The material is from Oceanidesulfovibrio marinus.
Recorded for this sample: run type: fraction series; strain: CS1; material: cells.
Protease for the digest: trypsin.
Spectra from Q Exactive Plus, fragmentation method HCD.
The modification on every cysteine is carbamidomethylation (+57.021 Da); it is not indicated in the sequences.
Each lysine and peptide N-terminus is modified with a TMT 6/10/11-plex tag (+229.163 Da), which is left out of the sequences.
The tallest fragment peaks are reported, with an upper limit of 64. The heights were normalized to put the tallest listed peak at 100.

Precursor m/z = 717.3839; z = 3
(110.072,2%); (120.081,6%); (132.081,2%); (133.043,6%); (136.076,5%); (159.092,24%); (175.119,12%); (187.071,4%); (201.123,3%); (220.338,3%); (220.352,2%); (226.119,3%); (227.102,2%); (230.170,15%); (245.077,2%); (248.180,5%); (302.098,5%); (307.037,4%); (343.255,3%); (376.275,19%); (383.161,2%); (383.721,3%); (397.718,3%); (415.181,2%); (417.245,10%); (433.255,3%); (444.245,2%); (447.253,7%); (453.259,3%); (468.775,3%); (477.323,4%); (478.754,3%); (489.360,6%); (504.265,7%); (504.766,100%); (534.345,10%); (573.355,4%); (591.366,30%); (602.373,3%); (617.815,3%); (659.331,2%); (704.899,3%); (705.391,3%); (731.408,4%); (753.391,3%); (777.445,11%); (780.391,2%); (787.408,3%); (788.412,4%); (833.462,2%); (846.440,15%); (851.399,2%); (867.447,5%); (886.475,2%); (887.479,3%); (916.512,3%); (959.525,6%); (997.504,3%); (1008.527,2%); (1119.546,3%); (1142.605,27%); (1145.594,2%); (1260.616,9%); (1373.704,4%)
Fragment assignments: y1 +K at 376.275; y2 +T at 477.323; y3 +G at 534.345; y4 +G at 591.366; y5 +W at 777.445; b1 +L at 343.255; b4 +SAT at 602.373; b5 +E at 731.408; b6 +D at 846.440; b7 +I at 959.525; b9 +GE at 1145.594; b10 +D at 1260.616; b11 +L at 1373.704; y4-18 at 573.355; internal GED at 302.098; internal EDIG at 415.181; imm. W at 159.092; tag ion at 230.170
First choice: LSATEDIGEDLWGGTK (confidence 99%)
Cleavages seen: 12 of 15; Neutral mass: 2149.130 Da; Stretches of unproven order: S2-T4, G8-E9